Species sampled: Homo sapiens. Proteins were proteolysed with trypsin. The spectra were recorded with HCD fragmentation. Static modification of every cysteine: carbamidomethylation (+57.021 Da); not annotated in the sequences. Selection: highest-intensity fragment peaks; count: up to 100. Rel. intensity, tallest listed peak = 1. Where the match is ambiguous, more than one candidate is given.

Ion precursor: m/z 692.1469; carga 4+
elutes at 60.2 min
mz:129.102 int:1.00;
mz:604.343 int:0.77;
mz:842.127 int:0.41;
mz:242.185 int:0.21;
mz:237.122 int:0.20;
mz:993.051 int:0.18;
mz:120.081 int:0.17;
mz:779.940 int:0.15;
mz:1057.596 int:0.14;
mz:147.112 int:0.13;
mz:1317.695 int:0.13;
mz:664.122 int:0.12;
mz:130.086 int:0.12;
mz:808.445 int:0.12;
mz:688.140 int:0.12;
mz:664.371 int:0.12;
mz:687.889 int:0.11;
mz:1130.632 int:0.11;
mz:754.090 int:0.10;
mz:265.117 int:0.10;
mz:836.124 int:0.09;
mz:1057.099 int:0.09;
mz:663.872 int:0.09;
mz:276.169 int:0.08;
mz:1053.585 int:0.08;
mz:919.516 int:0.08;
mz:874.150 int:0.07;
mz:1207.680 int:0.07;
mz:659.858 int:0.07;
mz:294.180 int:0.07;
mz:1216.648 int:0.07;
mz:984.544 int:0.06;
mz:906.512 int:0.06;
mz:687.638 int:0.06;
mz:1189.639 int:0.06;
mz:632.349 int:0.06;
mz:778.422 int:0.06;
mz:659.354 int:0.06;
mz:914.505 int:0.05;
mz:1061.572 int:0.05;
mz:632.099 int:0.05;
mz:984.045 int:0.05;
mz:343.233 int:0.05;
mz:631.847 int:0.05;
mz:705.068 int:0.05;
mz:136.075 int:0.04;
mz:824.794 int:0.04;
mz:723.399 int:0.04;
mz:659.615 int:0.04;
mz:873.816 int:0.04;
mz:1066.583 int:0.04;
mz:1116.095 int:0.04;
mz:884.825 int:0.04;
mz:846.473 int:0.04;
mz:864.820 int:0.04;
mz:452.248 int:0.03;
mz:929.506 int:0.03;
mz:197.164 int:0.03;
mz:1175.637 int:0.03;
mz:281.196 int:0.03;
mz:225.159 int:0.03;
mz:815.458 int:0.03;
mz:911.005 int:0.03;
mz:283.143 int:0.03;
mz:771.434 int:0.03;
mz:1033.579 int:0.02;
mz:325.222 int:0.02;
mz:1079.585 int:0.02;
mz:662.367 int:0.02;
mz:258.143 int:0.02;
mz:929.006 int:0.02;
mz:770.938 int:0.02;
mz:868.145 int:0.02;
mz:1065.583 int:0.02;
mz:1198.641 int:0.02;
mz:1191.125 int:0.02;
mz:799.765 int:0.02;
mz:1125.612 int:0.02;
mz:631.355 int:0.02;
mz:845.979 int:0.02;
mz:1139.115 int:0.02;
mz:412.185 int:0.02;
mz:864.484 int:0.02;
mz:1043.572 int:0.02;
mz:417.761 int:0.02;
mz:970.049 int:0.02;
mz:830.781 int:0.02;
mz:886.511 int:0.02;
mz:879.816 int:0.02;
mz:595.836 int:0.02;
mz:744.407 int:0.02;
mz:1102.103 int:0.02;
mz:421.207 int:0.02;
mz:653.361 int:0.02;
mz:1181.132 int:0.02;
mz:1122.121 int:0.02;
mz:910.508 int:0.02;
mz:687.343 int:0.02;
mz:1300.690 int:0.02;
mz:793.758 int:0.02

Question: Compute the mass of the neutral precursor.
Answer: First m/z − 1.00728, then × 4: 2764.558 Da.

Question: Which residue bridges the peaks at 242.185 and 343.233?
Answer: The residue mass of threonine (T) is 101.048, which matches the gap of 101.048.

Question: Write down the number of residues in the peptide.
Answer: It contains 22 residues.

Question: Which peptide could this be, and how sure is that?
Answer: LKTYFKFFIVRDPFERLISAFK
Estimated confidence: highly likely, 90%
Alternative assignments: -

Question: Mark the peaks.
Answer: y1 147.112; y2 294.180; y4 452.248; y7²⁺ 417.761; y10 1207.680; y10²⁺ 604.343; y14²⁺ 845.979; y15²⁺ 919.516; y16²⁺ 993.051; y16³⁺ 662.367; y17²⁺ 1057.099; y17³⁺ 705.068; y18²⁺ 1130.632; y18³⁺ 754.090; y19³⁺ 808.445; y20³⁺ 842.127; y20⁴⁺ 631.847; y21³⁺ 884.825; y21⁴⁺ 663.872; b2 242.185; b3 343.233; b5 653.361; b12²⁺ 779.940; b20³⁺ 824.794; b21³⁺ 873.816; y1-H2O 129.102; y1-NH3 130.086; y2-H2O 276.169; y10-NH3²⁺ 595.836; y15-NH3²⁺ 911.005; y16-H2O²⁺ 984.045; y16-NH3²⁺ 984.544; y18-NH3²⁺ 1122.121; b2-NH3 225.159; b3-H2O 325.222; b7-H2O 910.508; b12-H2O²⁺ 770.938; b12-NH3²⁺ 771.434; p-H2O⁴⁺ 687.638; p-NH3⁴⁺ 687.889; TY-CO internal 237.122; TY internal 265.117; TYF internal 412.185; F immonium 120.081; Y immonium 136.075; y20⁴⁺ iso1 632.099; y20⁴⁺ iso2 632.349; y21⁴⁺ iso1 664.122; y21⁴⁺ iso2 664.371; p-NH3⁴⁺ iso1 688.140; b21³⁺ iso1 874.150; y17²⁺ iso1 1057.596